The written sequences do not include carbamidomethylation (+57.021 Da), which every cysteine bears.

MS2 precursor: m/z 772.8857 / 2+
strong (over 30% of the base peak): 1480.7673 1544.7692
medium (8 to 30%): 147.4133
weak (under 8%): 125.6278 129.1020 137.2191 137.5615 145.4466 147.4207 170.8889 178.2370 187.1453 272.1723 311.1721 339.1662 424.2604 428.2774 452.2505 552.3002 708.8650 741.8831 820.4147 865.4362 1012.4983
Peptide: (pyro)-QNILFGQAM(ox)DRPR
Confidence: 0.90
Mods: cyclisation to pyroglutamate on the N-terminus and oxidation on M9 | Chemical formula: C66H105N21O20S | Theoretical neutral mass: 1543.7565 Da | Bond coverage: 4 of 12 | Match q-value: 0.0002 | Source protein: Multidrug resistance-associated protein 4-like (LOC113493562, A0A7E5VGG8) | Taxon: Trichoplusia ni | Residues whose order the peaks leave open: Q1-I3, F5-D10, P12-R13
What each peak is: 272.1723 is y2 | 428.2774 is y3 | 339.1662 is b3 | 452.2505 is b4 | 708.8650 is y12-17^2+ | 311.1721 is a3 | 1544.7692 is precursor

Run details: Organisms in this study: Spodoptera frugiperda and Trichoplusia ni. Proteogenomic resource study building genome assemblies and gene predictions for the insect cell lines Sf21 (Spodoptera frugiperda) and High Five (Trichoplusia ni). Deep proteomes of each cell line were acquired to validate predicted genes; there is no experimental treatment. Digested with trypsin. Multiply charged fragments may be listed at their singly charged m/z, since the data were charge-deconvoluted.